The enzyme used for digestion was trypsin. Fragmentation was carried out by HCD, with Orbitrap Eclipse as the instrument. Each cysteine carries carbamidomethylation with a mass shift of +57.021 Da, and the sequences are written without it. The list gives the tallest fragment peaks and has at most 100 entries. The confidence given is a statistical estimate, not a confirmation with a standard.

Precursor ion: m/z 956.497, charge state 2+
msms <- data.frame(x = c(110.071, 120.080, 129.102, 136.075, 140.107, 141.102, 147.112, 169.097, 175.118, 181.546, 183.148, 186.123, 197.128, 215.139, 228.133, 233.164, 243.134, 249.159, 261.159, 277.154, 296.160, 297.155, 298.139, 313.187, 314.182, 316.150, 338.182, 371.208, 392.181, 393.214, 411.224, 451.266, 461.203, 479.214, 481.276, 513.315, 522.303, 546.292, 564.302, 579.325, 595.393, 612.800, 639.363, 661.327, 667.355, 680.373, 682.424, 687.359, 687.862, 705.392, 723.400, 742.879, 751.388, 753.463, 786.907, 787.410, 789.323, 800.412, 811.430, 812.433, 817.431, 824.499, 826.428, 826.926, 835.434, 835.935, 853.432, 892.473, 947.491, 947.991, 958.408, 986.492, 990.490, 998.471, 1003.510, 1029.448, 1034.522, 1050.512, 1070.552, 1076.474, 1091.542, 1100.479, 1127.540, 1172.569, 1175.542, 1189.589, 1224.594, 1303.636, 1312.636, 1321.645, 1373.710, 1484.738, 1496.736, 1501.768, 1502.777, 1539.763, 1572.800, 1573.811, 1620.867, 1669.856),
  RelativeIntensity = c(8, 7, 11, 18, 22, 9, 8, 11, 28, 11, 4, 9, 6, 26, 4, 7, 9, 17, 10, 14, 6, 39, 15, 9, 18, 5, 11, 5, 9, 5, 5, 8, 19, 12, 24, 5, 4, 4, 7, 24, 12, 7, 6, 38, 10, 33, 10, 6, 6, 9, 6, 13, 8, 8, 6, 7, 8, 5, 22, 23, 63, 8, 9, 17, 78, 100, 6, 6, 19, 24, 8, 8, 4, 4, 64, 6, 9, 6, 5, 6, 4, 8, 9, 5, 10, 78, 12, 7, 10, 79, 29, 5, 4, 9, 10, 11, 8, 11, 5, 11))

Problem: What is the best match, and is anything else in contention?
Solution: ELPAQK[+56.0262]WWHTGALYR
Probability: 90%

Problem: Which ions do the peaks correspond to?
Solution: {"110.071": "immonium H", "136.075": "immonium Y", "141.102": "PA-28 internal", "169.097": "PA internal", "175.118": "y1", "215.139": "a2", "243.134": "b2", "249.159": "LY-28 internal", "277.154": "LY internal", "297.155": "PAQ internal", "313.187": "QK[+56.0262] internal", "338.182": "y2", "371.208": "K[+56.0262]W internal", "393.214": "b4-18", "411.224": "b4", "451.266": "y3", "481.276": "PAQK[+56.0262] internal", "522.303": "y4", "579.325": "y5", "667.355": "PAQK[+56.0262]W internal", "680.373": "y6", "687.359": "y10(2+)", "687.862": "y10(2+) M+1", "705.392": "b6-18", "723.400": "b6", "742.879": "y11-17(2+)", "751.388": "y11(2+)", "786.907": "y12(2+)", "787.410": "y12(2+) M+1", "800.412": "y7-17", "817.431": "y7", "826.428": "y13-18(2+)", "826.926": "y13-17(2+)", "835.434": "y13(2+)", "835.935": "y13(2+) M+1", "853.432": "PAQK[+56.0262]WW internal", "947.491": "precursor-18(2+)", "947.991": "precursor-17(2+)", "986.492": "y8-17", "1003.510": "y8", "1172.569": "y9-17", "1189.589": "y9", "1373.710": "y10", "1484.738": "y11-17", "1501.768": "y11", "1502.777": "y11 M+1", "1572.800": "y12", "1573.811": "y12 M+1", "1669.856": "y13"}